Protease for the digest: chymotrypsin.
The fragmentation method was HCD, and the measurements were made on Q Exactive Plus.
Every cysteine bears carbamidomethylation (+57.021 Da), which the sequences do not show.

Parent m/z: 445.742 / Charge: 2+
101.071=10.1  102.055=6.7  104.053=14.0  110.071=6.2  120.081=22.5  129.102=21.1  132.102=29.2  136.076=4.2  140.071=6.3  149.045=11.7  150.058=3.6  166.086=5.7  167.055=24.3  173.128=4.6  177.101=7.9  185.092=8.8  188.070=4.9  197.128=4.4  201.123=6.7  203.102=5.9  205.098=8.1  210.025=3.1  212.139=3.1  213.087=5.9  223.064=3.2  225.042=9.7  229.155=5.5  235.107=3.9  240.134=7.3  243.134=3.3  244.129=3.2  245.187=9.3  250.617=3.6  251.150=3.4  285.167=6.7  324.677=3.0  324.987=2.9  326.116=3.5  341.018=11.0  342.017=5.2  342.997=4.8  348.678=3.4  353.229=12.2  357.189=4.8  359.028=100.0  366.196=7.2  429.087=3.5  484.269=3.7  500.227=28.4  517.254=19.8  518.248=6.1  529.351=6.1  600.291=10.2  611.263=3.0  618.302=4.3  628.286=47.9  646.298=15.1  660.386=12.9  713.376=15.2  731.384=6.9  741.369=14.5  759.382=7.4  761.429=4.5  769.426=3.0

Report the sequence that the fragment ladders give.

Precursor m/z 445.742, charge 2+, neutral mass 889.469 Da.

y series from the C-terminal end, starting value H2O + H+ (19.018):
y1 132.102: +113.084 = L/I
y2 245.187: +113.085 = L/I
y4 529.351: +284.164 = a mass that would fit Q + R
y5 660.386: +131.035 = M
y6 761.429: +101.043 = T
The last y ion falls 129.05 short of MH+, which corresponds to E

b series | from N-terminus | start H+ (1.007):
b? 646.298: +645.291 = a gap (residues unknown)
b? 759.382: +113.084 = L/I
From the final b ion to the full peptide (MH+, water subtracted): 113.08 = L/I

That gives ETM<gap 284.164>LL; these steps do not settle the rest. L stands for leucine or isoleucine, which have the same mass.

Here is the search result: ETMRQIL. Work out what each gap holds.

284.164: RQ, 284.160 by calculation
Its calculated mass is 889.469 Da, and the precursor gives 889.469.

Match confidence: high
Labelled peaks: 101.071: imm. Q | 102.055: a1 | 104.053: imm. M | 132.102: y1 | 203.102: a2 | 213.087: b2-H2O | 245.187: y2 | 250.617: b4-H2O++ | 500.227: b4-H2O | 517.254: internal TMRQ | 529.351: y4 | 618.302: a5 | 628.286: b5-H2O | 646.298: b5 | 660.386: y5 | 731.384: a6 | 741.369: b6-H2O | 759.382: b6 | 761.429: y6